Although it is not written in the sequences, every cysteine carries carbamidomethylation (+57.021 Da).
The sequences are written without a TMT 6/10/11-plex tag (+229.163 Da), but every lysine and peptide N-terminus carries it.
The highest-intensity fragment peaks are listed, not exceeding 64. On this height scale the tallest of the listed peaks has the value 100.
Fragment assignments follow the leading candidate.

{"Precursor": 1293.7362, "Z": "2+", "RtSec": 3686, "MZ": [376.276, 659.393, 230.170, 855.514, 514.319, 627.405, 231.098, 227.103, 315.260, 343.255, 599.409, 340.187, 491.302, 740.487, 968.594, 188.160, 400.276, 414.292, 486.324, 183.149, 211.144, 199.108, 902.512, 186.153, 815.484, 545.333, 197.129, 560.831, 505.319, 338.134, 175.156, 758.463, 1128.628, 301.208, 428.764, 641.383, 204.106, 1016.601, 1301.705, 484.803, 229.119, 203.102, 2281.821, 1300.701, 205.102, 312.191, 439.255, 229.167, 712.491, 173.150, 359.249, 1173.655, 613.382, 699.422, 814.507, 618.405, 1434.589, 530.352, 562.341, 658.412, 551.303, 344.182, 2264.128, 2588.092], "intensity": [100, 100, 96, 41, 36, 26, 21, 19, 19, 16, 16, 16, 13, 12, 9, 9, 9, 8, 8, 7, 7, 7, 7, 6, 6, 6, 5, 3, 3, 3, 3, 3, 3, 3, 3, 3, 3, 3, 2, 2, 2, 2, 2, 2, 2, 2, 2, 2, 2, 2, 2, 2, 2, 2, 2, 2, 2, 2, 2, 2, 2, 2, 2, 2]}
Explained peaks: 376.276 (y1); 659.393 (y4); 230.170 (whole tag); 855.514 (b6); 514.319 (b3); 627.405 (b4); 315.260 (a1); 343.255 (b1); 599.409 (a4); 491.302 (y2); 740.487 (b5); 968.594 (b7); 400.276 (b2); 486.324 (a3); 902.512 (y7); 815.484 (y6); 197.129 (int. VP); 758.463 (y5); 1128.628 (b8); 641.383 (y4-H2O); 229.119 (int. LD); 712.491 (a5); 359.249 (y1-NH3); 562.341 (y3)
Matches:
#1 IGNILDLCTALSALSGVPADK - 99%
Chemical formula: C108[13C]8H198N26[15N]2O35S
Theoretical neutral mass: 2585.4504 Da
Error: +2.9 ppm
Cleavages seen: 15 of 20
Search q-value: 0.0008
Species: Mus musculus
Observed mass: 2585.458 Da
Order not fixed by the main ion series: T9-L14

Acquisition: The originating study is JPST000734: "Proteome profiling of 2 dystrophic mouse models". The origin of the sample is Mus musculus. The sample: strain: C57BL/6 background; material: tibialis anterior muscle; health: mixed: healthy and Duchenne muscular dystrophy models; time: 80 weeks of age; multiplexed genotypes: wild type, mdx, mdx52 (3 mice each); fraction: IEF fraction 30. The proteins underwent trypsin digestion. Data were collected with HCD fragmentation on Q Exactive.